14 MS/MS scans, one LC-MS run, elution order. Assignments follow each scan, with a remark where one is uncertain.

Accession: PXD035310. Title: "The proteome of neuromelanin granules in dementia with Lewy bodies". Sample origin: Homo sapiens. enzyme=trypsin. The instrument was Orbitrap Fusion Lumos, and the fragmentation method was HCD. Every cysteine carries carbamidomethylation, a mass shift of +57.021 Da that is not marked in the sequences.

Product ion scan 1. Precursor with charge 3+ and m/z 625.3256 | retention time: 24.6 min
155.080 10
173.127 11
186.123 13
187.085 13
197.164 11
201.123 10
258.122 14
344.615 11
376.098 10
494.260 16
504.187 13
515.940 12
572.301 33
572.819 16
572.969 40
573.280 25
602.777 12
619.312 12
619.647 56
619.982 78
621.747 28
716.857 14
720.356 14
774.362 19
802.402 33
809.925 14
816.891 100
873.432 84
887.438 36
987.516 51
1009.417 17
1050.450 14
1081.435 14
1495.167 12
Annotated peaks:
802.402: y6
987.516: y8
494.260: y8^2+
816.891: y14^2+
873.432: y15^2+
774.362: b7
887.438: b8
619.312: precursor-18^3+
619.647: precursor-17^3+
173.127: internal-LS-28
186.123: internal-GK
201.123: internal-LS
619.982: precursor-17^3+ M+1
Peptide: KLSDDNTIGKEEIQQR
Assignment confidence: very likely, 90%
Calculated monoisotopic mass: 1872.9541 Da
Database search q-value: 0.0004
Protein's organism: Homo sapiens
Measured neutral mass: 1872.955 Da

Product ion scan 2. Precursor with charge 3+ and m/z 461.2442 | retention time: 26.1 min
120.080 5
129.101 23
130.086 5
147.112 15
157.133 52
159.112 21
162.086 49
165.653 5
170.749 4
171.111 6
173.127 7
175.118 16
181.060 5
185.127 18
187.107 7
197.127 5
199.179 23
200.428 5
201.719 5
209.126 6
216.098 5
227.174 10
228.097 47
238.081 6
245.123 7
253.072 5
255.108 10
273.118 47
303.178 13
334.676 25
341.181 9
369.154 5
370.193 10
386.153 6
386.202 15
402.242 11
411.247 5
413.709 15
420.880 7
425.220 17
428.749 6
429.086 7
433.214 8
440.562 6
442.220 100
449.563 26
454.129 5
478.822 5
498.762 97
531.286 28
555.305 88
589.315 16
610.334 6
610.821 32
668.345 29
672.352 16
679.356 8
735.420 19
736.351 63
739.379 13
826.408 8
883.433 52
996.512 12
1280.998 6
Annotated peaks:
147.112: y1
883.433: y8
442.220: y8^2+
996.512: y9
498.762: y9^2+
386.202: b3
129.101: y1-18
130.086: y1-17
433.214: y8-18^2+
Peptide: KEQLDSGHRPSK
Assignment confidence: likely, 80%
Measured neutral mass: 1380.711 Da

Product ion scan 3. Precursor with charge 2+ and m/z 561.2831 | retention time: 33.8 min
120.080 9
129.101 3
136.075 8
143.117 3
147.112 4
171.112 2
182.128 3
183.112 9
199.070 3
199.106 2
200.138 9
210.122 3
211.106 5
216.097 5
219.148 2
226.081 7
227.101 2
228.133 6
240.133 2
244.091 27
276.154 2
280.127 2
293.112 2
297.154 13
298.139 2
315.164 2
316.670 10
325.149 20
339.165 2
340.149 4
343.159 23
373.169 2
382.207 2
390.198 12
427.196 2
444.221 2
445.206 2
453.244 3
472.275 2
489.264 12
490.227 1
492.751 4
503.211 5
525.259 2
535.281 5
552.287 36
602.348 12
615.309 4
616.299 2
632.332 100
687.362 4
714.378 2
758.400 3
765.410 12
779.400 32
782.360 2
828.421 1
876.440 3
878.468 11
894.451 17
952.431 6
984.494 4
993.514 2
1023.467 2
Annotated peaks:
535.281: y5
632.332: y6
316.670: y6^2+
779.400: y7
878.468: y8
244.091: b2
343.159: b3
490.227: b4
615.309: y6-17
226.081: b2-18
325.149: b3-18
216.097: a2
315.164: a3
120.080: immonium F
Peptide: ENVFPGTTTR
Assignment confidence: very likely, 90%
Calculated monoisotopic mass: 1120.5513 Da
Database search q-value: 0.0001
Protein's organism: Homo sapiens
Measured neutral mass: 1120.552 Da
Likely also present: QVEYLVNEK (2+), giving y1 147.112, b2 228.133, y2 276.154, y3 390.198, y4 489.264, y5 602.348, y6 765.410, y7 894.451, y8 993.514

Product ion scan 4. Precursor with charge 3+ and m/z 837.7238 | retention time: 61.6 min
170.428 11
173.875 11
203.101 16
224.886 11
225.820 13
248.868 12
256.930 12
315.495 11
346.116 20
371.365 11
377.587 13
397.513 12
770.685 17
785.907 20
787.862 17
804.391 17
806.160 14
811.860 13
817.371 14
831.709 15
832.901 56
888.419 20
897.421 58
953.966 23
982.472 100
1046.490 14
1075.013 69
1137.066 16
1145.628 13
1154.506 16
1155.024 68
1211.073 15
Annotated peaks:
804.391: y13^2+
832.901: y14^2+
897.421: y15^2+
953.966: y16^2+
982.472: y17^2+
1046.490: y18^2+
1075.013: y19^2+
1155.024: y20^2+
203.101: b2
888.419: y15-18^2+
831.709: precursor-18^3+
346.116: internal-CGQ
Peptide: TTCGQGLEGPWERPPPLDESER
Assignment confidence: very likely, 90%
Calculated monoisotopic mass: 2510.1496 Da
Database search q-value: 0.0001
Protein's organism: Homo sapiens
Measured neutral mass: 2510.150 Da

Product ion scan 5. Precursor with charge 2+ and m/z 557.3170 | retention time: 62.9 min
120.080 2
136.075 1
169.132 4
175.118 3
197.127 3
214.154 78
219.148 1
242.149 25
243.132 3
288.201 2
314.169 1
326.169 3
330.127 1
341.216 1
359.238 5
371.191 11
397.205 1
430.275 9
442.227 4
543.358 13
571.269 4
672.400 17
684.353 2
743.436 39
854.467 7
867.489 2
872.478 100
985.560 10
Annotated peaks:
175.118: y1
672.400: y6
743.436: y7
872.478: y8
242.149: b2
371.191: b3
442.227: b4
854.467: y8-18
214.154: a2
Peptide: [Acetyl]-KAEATVIPSR
Assignment confidence: toss-up, 50%
Other candidates: K[Acetyl]AEATVIPSR - toss-up, 40%
Protein's organism: Homo sapiens
Measured neutral mass: 1112.619 Da

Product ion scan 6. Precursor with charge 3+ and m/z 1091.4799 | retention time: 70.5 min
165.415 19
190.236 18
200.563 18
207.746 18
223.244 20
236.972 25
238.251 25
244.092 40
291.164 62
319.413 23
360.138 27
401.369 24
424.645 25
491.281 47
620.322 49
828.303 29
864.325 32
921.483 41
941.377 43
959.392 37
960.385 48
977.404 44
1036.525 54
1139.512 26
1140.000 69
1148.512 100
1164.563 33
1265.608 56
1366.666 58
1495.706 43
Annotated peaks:
291.164: y3
491.281: y5
620.322: y6
921.483: y9
1164.563: y11
1265.608: y12
1366.666: y13
1495.706: y14
1148.512: y21^2+
244.092: b2
864.325: b8
977.404: b9
1139.512: y21-18^2+
1140.000: y21-17^2+
959.392: b9-18
960.385: b9-17
360.138: internal-TEE
Peptide: DQTEESSSLPTESQEEETTENSTLESLSGK
Assignment confidence: very likely, 90%
Calculated monoisotopic mass: 3271.4223 Da
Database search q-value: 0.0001
Protein's organism: Homo sapiens
Measured neutral mass: 3271.418 Da

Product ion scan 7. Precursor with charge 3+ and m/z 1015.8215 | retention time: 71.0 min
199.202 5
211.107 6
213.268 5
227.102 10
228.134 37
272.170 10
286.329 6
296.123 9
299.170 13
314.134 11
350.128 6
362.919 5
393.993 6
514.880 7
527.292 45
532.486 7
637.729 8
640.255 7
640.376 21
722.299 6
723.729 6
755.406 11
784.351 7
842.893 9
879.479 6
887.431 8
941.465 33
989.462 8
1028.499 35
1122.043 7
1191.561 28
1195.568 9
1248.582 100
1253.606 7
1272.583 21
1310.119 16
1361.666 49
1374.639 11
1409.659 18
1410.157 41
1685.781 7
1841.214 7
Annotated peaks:
272.170: y2
527.292: y5
640.376: y6
755.406: y7
941.465: y9
1028.499: y10
1191.561: y11
1248.582: y12
1361.666: y13
887.431: y17^2+
1409.659: y27^2+
228.134: b2
299.170: b3
989.462: b9
1272.583: b12
842.893: b16^2+
211.107: b2-17
640.255: b6-17
784.351: b15-18^2+
227.102: internal-PE
296.123: internal-PES-18
314.134: internal-PES
1410.157: y27^2+ M+1
Peptide: VQAENDFGKGPEPESVIGYSGEDLPSAPR
Assignment confidence: very likely, 90%
Calculated monoisotopic mass: 3044.4363 Da
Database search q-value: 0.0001
Protein's organism: Homo sapiens
Measured neutral mass: 3044.443 Da

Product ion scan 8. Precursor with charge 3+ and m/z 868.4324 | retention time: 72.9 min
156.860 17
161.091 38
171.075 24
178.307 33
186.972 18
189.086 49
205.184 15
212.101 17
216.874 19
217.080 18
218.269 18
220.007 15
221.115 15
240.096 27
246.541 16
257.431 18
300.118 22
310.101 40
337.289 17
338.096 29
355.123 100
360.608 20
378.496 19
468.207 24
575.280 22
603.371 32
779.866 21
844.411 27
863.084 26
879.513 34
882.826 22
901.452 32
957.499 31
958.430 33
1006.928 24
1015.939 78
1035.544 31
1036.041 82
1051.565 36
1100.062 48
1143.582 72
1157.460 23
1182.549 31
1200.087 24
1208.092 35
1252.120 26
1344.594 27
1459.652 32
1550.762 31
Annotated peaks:
603.371: y5
879.513: y7
1051.565: y9
1550.762: y14
844.411: y15^2+
957.499: y17^2+
1035.544: y19^2+
1100.062: y20^2+
1143.582: y21^2+
1208.092: y22^2+
189.086: b2
171.075: b2-18
300.118: b3-18
161.091: a2
Peptide: TSESEGVILHGEGQQGDYITLELK
Assignment confidence: very likely, 90%
Calculated monoisotopic mass: 2602.2762 Da
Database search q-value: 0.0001
Protein's organism: Homo sapiens
Measured neutral mass: 2602.275 Da

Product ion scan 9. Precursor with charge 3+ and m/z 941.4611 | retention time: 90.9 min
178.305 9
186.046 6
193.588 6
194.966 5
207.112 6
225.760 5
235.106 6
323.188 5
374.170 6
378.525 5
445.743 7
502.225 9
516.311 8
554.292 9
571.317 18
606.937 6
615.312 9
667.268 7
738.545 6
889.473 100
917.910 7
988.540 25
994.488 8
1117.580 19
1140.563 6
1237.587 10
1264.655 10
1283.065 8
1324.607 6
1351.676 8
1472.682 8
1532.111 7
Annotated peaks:
516.311: y4
889.473: y7
988.540: y8
1117.580: y9
1264.655: y10
1351.676: y11
571.317: b5
994.488: b8
1237.587: b10
1324.607: b11
917.910: b15^2+
554.292: b5-17
207.112: internal-SF-28
235.106: internal-SF
374.170: internal-PFE
502.225: internal-PFEQ
615.312: internal-PFEQI
667.268: internal-PYYNE
Peptide: KNTLNPYYNESFSFEVPFEQIQK
Assignment confidence: near certain, 99%
Calculated monoisotopic mass: 2821.3599 Da
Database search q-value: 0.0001
Protein's organism: Homo sapiens
Measured neutral mass: 2821.361 Da

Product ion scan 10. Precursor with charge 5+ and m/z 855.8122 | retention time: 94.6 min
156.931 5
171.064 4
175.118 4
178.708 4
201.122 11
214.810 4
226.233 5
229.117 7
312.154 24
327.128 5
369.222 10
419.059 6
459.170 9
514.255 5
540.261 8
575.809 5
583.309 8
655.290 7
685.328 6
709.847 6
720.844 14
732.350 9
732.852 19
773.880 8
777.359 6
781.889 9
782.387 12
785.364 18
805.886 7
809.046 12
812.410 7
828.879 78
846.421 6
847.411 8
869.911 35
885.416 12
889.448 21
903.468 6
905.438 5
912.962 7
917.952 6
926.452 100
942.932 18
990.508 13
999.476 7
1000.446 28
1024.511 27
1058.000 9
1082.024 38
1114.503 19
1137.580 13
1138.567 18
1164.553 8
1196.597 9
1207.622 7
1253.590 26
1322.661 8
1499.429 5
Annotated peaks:
175.118: y1
889.448: y7
685.328: y11^2+
720.844: y12^2+
785.364: y13^2+
828.879: y14^2+
885.416: y15^2+
942.932: y16^2+
1000.446: y17^2+
1114.503: y19^2+
999.476: b10
869.911: b16^2+
926.452: b17^2+
1024.511: b19^2+
1082.024: b20^2+
1138.567: b21^2+
1253.590: b23^2+
201.122: internal-IS
229.117: internal-VE
312.154: internal-PVD
459.170: internal-DLDD
514.255: internal-RELD
540.261: internal-PVDLD
655.290: internal-PVDLDD
Peptide: TGEKPNGSVEPERELDLPVDLDDISEADLDHPDLFQNR
Assignment confidence: very likely, 90%
Calculated monoisotopic mass: 4274.0251 Da
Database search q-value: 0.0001
Protein's organism: Homo sapiens
Measured neutral mass: 4274.025 Da

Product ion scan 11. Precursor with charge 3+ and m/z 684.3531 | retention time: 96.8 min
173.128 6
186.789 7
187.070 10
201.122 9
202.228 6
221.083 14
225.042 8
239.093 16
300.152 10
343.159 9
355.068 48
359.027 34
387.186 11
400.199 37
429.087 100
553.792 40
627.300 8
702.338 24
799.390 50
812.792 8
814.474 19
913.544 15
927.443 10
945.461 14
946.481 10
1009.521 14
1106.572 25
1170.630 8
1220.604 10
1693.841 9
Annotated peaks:
702.338: y6
799.390: y7
400.199: y7^2+
1009.521: y9
1106.572: y10
553.792: y10^2+
187.070: b2
300.152: b3
387.186: b4
945.461: b9
343.159: y6-17^2+
927.443: b9-18
173.128: internal-LS-28
201.122: internal-LS
Peptide: GELSPSFLNPPLPPSIDDR
Assignment confidence: very likely, 90%
Calculated monoisotopic mass: 2050.0371 Da
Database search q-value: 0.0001
Protein's organism: Homo sapiens
Measured neutral mass: 2050.037 Da

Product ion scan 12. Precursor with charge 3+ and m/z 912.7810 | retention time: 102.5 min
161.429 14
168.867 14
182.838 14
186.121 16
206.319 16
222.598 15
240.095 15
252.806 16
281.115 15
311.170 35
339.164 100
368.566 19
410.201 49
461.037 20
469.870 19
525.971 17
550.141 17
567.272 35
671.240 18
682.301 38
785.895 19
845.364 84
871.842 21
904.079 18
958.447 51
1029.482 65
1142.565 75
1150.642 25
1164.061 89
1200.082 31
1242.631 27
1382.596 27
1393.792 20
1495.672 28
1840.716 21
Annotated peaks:
567.272: y4
682.301: y5
845.364: y6
958.447: y7
1029.482: y8
1142.565: y9
1164.061: y20^2+
240.095: b2
339.164: b3
410.201: b4
1382.596: b13
1495.672: b14
311.170: a3
186.121: internal-GK
Peptide: [Gln->pyro-Glu]-QQVAPTDDETGKELVLALYDYQEK
Assignment confidence: very likely, 90%
Calculated monoisotopic mass: 2735.3178 Da
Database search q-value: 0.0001
Protein's organism: Homo sapiens
Measured neutral mass: 2735.321 Da

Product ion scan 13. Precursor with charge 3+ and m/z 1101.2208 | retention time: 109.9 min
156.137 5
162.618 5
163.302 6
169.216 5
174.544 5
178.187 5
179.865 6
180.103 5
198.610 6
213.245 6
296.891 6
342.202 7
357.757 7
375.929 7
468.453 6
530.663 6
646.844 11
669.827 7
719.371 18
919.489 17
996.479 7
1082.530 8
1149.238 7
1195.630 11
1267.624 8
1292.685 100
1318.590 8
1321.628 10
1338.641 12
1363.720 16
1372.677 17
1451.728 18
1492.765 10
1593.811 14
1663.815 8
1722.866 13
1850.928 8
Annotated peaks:
719.371: y6
919.489: y8
1195.630: y10
1292.685: y11
646.844: y11^2+
1363.720: y12
1492.765: y13
1593.811: y14
1722.866: y15
1850.928: y16
1082.530: b9
1338.641: b12
669.827: b12^2+
1451.728: b13
1321.628: b12-17
996.479: b18-18^2+
342.202: internal-DLI
Peptide: EEIKEPENINAALQETEAPYISIACDLIK
Assignment confidence: very likely, 90%
Calculated monoisotopic mass: 3300.6435 Da
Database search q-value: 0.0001
Protein's organism: Homo sapiens
Measured neutral mass: 3300.641 Da

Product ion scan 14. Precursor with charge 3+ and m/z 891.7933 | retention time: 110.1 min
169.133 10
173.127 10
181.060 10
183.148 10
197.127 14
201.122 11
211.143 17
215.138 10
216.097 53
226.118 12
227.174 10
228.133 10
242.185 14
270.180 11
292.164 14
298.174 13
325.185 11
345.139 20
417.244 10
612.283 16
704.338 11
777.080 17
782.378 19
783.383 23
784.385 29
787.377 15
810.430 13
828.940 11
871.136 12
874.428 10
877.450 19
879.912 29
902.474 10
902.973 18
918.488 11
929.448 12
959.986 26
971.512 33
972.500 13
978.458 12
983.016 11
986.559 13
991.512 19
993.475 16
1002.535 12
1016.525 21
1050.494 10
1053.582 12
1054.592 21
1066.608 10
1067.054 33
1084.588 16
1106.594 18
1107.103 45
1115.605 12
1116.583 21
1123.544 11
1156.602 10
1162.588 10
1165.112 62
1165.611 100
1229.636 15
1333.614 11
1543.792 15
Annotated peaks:
417.244: y3
986.559: y8
1115.605: y9
1543.792: y13
828.940: y14^2+
902.474: y15^2+
959.986: y16^2+
1016.525: y17^2+
1067.054: y18^2+
1116.583: y19^2+
1165.112: y20^2+
777.080: y20^3+
1229.636: y21^2+
216.097: b2
345.139: b3
1156.602: y20-17^2+
298.174: internal-PVT
902.973: y15^2+ M+1
1165.611: y20^2+ M+1
Peptide: SQEPVTLDFLDAELENDIKVEIR
Assignment confidence: near certain, 99%
Calculated monoisotopic mass: 2672.3545 Da
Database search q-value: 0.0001
Protein's organism: Homo sapiens
Measured neutral mass: 2672.358 Da